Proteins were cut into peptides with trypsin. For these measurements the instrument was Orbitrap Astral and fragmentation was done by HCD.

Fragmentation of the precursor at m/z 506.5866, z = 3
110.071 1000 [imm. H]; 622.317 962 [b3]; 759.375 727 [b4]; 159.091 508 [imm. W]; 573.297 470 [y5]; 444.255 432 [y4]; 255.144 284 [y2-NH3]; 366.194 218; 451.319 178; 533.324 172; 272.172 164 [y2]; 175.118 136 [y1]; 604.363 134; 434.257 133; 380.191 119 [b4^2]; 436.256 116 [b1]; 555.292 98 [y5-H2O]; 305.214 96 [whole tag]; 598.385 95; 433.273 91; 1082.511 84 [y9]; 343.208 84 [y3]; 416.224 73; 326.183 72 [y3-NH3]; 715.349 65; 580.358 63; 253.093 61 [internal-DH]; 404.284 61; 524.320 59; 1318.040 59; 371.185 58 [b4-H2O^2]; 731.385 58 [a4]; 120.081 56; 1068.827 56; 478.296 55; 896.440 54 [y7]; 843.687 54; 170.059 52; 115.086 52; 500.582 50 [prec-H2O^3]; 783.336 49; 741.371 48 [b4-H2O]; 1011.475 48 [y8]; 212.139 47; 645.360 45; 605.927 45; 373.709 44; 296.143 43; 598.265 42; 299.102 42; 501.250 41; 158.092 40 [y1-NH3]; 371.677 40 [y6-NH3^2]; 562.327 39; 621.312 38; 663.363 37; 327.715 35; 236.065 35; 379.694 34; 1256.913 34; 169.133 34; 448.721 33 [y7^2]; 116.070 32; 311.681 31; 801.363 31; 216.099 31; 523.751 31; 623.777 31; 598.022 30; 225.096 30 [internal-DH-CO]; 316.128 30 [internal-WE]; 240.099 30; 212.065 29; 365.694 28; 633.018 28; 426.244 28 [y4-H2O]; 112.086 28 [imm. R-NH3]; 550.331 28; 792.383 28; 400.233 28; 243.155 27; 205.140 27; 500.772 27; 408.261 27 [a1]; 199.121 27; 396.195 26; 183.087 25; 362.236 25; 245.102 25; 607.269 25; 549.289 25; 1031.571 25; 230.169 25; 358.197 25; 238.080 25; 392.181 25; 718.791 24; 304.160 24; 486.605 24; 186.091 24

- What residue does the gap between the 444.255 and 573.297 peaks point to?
  The spacing of 129.042 matches glutamate (E), whose residue mass is 129.043.

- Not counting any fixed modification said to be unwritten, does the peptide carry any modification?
  Yes, a TMTpro tag on the N-terminus.

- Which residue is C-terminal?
  R = arginine.

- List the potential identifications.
  * [TMTpro]-MADHWETAPR 0.99

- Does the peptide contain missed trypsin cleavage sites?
  It has none.

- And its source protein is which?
  YLP motif-containing protein 1 (YLPM1, P49750), residues 1983 to 1992.

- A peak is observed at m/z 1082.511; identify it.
  m/z 1082.511 is assigned as y9, that is, the last 9 residues (ADHWETAPR), charge 1+.

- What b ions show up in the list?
  b1, b3 and b4.